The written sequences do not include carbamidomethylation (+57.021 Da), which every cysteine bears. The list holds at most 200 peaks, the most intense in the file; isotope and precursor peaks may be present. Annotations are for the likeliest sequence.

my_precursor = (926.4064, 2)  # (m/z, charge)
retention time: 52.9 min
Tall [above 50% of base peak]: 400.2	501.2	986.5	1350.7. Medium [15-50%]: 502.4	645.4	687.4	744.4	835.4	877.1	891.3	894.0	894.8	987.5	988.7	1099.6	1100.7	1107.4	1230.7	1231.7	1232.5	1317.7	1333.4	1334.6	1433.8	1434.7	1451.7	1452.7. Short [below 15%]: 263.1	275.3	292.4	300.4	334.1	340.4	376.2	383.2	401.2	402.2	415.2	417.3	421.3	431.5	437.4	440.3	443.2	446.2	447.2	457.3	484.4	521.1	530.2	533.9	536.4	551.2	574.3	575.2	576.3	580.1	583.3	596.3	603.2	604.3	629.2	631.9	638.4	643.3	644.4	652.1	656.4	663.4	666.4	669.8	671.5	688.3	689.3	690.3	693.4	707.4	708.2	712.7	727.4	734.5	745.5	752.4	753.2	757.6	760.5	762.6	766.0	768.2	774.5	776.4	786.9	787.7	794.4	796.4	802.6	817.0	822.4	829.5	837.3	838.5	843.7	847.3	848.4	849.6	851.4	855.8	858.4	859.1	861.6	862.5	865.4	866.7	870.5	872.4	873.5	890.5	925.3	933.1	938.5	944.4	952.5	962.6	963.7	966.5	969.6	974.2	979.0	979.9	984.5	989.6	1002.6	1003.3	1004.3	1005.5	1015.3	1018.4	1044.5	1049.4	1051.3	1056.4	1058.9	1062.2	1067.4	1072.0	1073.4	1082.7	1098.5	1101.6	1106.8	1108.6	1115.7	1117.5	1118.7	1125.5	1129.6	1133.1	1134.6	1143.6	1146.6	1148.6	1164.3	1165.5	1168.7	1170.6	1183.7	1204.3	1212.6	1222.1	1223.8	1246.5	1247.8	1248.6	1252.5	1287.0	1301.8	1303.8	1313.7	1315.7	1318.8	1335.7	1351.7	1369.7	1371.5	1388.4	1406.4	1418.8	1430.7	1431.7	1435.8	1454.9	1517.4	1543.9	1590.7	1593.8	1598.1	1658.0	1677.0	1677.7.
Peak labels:
* 263.1 = b2
* 334.1 = b3
* 400.2 = y3
* 401.2 = y3 M+1
* 421.3 = b4
* 501.2 = y4
* 502.4 = y4 M+1
* 603.2 = b6-H2O
* 604.3 = b6-H2O M+1
* 687.4 = y5
* 688.3 = y5 M+1
* 744.4 = y6
* 745.5 = y6 M+1
* 752.4 = b7
* 847.3 = b8-H2O
* 848.4 = b8-H2O M+1
* 865.4 = b8
* 872.4 = y7
* 969.6 = y8-NH3
* 986.5 = y8
* 987.5 = y8 M+1
* 1099.6 = y9
* 1100.7 = y9 M+1
* 1107.4 = b10
* 1108.6 = b10 M+1
* 1146.6 = b11-H2O
* 1230.7 = y10
* 1231.7 = y10 M+1
* 1301.8 = y11
* 1350.7 = b12
* 1351.7 = b12 M+1
* 1430.7 = y12
* 1431.7 = y12 M+1
* 1451.7 = b13
* 1452.7 = b13 M+1
Assignment: M[Oxidation]DASEAMINQGWTPQR isolated at M+1 [80%]; or MDASEAM[Oxidation]IN[Deamidated]QGWTPQR [5%]
Observed mass: 1850.798 Da (M+1 peak)

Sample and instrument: Material from Sus scrofa domesticus was analysed. Recorded for this sample: strain: Pietrain; material: ejaculated spermatozoa; health: mature fertile; fraction: gel band 3; extract: SDS extraction, SDS-PAGE in-gel tryptic digest. The proteins had been digested by trypsin. Fragment spectra were generated by CID and measured on LTQ Orbitrap Velos. Expect fragment mass errors of up to 0.5 m/z.